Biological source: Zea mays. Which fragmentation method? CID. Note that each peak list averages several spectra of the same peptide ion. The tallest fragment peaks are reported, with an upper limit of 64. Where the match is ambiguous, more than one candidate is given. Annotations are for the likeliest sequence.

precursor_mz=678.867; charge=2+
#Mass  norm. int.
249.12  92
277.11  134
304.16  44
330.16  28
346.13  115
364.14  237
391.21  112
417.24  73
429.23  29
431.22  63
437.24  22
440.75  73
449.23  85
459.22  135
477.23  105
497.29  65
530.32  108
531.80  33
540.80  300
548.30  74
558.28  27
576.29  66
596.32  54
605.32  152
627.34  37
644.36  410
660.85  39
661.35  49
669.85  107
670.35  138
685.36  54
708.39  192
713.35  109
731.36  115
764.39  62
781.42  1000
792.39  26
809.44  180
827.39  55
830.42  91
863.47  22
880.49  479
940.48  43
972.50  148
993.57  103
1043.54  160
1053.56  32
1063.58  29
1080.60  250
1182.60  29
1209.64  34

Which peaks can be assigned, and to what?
{"304.16": "y2 +ER", "417.24": "y3 +I", "530.32": "y4 +L", "644.36": "y5 +N", "781.42": "y6 +H", "391.21": "y6(2+)", "880.49": "y7 +V", "440.75": "y7(2+)", "993.57": "y8 +L", "497.29": "y8(2+)", "1080.60": "y9 +S", "540.80": "y9(2+)", "1209.64": "y10 +E", "605.32": "y10(2+)", "277.11": "b2 +FE", "364.14": "b3 +S", "477.23": "b4 +L", "576.29": "b5 +V", "713.35": "b6 +H", "827.39": "b7 +N", "940.48": "b8 +L", "1053.56": "b9 +I", "1182.60": "b10 +E", "627.34": "y5-17", "764.39": "y6-17", "863.47": "y7-17", "1063.58": "y9-17", "531.80": "y9-18(2+)", "596.32": "y10-18(2+)", "346.13": "b3-18", "459.22": "b4-18", "558.28": "b5-18", "249.12": "a2", "449.23": "a4", "548.30": "a5", "685.36": "a6", "669.85": "parent-18(2+)", "670.35": "parent-17(2+)", "330.16": "internal ESL", "429.23": "internal ESLV", "437.24": "internal SLVH"}

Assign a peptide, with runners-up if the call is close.
FESLVHNLIER (prob. 0.99)

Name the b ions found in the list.
b2, b3, b4, b5, b6, b7, b8, b9 and b10.

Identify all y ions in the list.
y2, y3, y4, y5, y6, y7, y8, y9 and y10.

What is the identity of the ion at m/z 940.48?
What appears at m/z 940.48 is b8, namely the first 8 residues (FESLVHNL), charge 1+.